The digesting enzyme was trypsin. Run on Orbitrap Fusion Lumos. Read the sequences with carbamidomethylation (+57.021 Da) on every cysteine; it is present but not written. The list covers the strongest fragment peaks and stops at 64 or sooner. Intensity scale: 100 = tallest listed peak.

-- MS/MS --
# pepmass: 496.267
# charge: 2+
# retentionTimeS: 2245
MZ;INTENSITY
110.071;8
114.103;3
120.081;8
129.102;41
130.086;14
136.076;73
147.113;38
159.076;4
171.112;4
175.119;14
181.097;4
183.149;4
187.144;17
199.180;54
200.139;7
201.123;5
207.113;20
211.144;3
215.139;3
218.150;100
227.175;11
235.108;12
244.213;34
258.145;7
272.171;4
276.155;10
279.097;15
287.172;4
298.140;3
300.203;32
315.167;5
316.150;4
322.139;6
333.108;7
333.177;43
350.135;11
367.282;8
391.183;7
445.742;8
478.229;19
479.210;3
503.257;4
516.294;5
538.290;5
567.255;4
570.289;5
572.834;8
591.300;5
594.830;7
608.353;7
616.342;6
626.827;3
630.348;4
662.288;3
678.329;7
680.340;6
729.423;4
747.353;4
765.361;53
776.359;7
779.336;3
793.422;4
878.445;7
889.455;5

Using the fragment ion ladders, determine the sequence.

Taking the precursor at m/z 496.267 with its charge of 2+, we get a neutral mass of 990.519 Da.

Start at 19.018 (water plus a proton) and follow the y series from the C-terminus:
y1 147.113: +128.095 = K
y2 276.155: +129.042 = E
y3 391.183: +115.028 = D
y5 591.300: +200.117 = tentatively L/I + S, or T + V, order unknown
y6 678.329: +87.029 = S
y7 765.361: +87.032 = S
y8 878.445: +113.084 = L/I
Step from the final y ion to the whole peptide (MH+): 113.08 = L/I

These steps get as far as LLSS(200.117 Da)DEK, leaving the gaps open. Mass does not tell L from I, so L stands for either.

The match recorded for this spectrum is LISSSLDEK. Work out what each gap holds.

200.117 = SL (calculated 200.116)
The whole peptide comes to 990.523 Da, against 990.519 measured.

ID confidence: almost certain, 99%
Interpreted peaks: 129.10 y1-H2O | 130.09 y1-NH3 | 147.11 y1 | 199.18 a2 | 227.18 b2 | 258.15 y2-H2O | 276.16 y2 | 298.14 SLD-H2O internal | 316.15 SLD internal | 391.18 y3 | 591.30 y5 | 678.33 y6 | 747.35 y7-H2O | 765.36 y7 | 878.45 y8